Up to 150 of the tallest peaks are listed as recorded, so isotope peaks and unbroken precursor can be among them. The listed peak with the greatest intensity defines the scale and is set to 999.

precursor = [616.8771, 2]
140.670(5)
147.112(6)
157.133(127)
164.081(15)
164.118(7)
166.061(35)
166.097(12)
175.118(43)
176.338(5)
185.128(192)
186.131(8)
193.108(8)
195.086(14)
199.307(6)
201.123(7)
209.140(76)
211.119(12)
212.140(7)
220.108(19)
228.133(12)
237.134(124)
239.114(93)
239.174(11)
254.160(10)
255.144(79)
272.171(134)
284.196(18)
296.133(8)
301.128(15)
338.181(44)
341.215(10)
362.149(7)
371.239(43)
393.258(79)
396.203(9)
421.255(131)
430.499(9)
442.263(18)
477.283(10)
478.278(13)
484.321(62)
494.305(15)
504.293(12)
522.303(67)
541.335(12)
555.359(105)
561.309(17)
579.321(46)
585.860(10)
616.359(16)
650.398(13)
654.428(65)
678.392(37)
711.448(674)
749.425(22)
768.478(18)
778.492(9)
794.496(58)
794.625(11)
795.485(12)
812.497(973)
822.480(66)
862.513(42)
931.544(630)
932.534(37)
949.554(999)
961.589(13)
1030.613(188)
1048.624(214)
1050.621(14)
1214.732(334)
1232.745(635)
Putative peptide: ALVHTGVALVPR
Certainty: confident, 99%
Mass error: -0.4 ppm; Backbone bonds with an ion: 10 of 11; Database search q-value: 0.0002; Protein: Serine/threonine-protein kinase/endoribonuclease IRE2 (ERN2, Q76MJ5); Order taken from the database: A1-L2
Fragment matches: 175.12: y1+, 272.17: y2+, 371.24: y3+, 484.32: y4+, 555.36: y5+, 654.43: y6+, 711.45: y7+, 812.50: y8+, 949.55: y9+, 1048.62: y10+, 185.13: b2+, 284.20: b3+, 421.26: b4+, 522.30: b5+, 579.32: b6+, 678.39: b7+, 749.43: b8+, 862.51: b9+, 961.59: b10+, 254.16: y2-H2O+, 255.14: y2-NH3+, 931.54: y9-H2O+, 932.53: y9-NH3+, 1030.61: y10-H2O+, 504.29: b5-H2O+, 561.31: b6-H2O+, 157.13: a2+, 393.26: a4+, 494.31: a5+, 650.40: a7+, 1232.75: p+, 209.14: int VH-CO, 211.12: int HT-CO, 228.13: int GVA, 237.13: int VH, 239.11: int HT, 296.13: int HTG, 338.18: int VHT, 341.22: int GVAL, 186.13: b2+ 13C

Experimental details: The sample originates from Homo sapiens. Affinity purification mass spectrometry in LS174T colon epithelial cells compared interaction partners of FLAG-tagged IRE1beta and IRE1alpha against empty-vector control cells. Transgene expression was induced with doxycycline, with three pulldown repeats per condition. Experimental condition: strain: LS174T; material: colon epithelial cell line. Protein digestion was performed with trypsin. Instrument = Q Exactive. Peaks come from MaxQuant's processed lists, in which most multiply charged fragments are given as 1+.